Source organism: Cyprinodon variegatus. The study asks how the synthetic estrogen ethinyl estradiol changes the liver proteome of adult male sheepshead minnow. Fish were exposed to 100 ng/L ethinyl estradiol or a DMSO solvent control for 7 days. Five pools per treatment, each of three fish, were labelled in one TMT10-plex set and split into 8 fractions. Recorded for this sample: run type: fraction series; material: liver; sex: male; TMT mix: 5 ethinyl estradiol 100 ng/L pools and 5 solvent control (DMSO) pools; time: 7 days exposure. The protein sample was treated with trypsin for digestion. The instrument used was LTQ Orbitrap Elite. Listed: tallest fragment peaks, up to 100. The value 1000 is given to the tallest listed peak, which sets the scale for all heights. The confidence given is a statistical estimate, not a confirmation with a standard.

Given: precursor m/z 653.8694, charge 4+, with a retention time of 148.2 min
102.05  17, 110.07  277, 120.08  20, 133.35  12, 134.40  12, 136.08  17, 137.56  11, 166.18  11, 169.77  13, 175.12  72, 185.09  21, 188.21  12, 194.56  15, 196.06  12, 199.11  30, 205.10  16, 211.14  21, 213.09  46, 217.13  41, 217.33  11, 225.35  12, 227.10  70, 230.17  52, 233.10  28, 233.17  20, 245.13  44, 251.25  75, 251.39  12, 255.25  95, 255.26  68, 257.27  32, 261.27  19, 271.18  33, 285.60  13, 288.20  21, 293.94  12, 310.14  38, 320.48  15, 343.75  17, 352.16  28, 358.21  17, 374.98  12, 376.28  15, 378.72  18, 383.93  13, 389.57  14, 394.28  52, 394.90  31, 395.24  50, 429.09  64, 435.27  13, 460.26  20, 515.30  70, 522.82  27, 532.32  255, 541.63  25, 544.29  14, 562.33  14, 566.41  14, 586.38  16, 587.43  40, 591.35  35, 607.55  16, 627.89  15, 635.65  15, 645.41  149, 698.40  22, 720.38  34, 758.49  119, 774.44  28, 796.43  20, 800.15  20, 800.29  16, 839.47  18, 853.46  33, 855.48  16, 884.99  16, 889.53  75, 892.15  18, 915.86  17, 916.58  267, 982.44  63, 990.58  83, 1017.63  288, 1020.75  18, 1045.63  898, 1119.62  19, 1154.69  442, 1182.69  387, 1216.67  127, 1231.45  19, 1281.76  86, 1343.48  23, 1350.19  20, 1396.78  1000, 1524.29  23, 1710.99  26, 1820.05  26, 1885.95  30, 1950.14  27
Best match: [TMT6plex]-K[TMT6plex]VTEEHVDPETMLLPFLR
Match confidence: very high, 99%
Modifications: a TMT 6/10/11-plex tag on the N-terminus and a TMT 6/10/11-plex tag on K1 | Elemental formula: C113[13C]8H196N26[15N]2O33S | Calculated mass: 2611.4449 Da | Precursor error: +1.4 ppm | Organism: Cyprinodon variegatus | Precursor neutral mass: 2611.448 Da
Fragment ions:
immonium E	102.05
immonium H	110.07
immonium F	120.08
y1	175.12
int(DP-CO)	185.09
int(PE-CO)	199.11
int(TM-CO)	205.10
int(LP)	211.14
int(DP)	213.09
int(PE)	227.10
cleaved tag	230.17
int(TM)	233.10
int(ML)	245.13
y2-NH3	271.18
y2	288.20
b2^2	343.75
int(HVD)	352.16
int(LPF)	358.21
b3^2	394.28
b6^3	394.90
y3	435.27
y4-NH3	515.30
y4	532.32
b10^3	541.63
b1	587.43
y5	645.41
y6	758.49
b11-H2O^2	853.46
y7	889.53
b4	916.58
y8	990.58
a5	1017.63
b5	1045.63
y9	1119.62
a6	1154.69
b6	1182.69
y10	1216.67
b7	1281.76
b8	1396.78